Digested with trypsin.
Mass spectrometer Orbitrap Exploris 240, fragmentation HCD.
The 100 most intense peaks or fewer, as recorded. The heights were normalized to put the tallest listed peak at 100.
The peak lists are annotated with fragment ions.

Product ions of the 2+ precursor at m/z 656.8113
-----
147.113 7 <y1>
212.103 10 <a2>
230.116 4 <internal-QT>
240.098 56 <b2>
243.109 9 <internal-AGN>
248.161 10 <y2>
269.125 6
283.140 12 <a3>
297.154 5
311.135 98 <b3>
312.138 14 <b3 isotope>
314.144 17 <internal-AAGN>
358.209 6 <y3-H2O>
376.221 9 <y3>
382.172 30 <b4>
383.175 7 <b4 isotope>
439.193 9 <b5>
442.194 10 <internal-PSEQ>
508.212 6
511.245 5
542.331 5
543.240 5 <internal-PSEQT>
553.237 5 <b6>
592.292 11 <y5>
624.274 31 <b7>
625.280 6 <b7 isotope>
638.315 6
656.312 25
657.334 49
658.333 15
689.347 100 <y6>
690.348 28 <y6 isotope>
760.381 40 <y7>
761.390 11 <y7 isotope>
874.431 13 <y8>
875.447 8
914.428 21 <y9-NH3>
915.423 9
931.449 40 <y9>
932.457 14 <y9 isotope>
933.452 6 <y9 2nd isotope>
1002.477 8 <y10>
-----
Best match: [-17.0265]-QQAAGNAPSEQTK
Match probability: 99%
Modifications: cyclisation to pyroglutamate on the N-terminus; Elemental formula: C53H85N17O22; Theoretical neutral mass: 1311.6055 Da; Mass error: +1.9 ppm; Explained intensity: 82%; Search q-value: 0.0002; Observed mass: 1311.608 Da; Order not shown by the fragments: Q1-Q2, S9-E10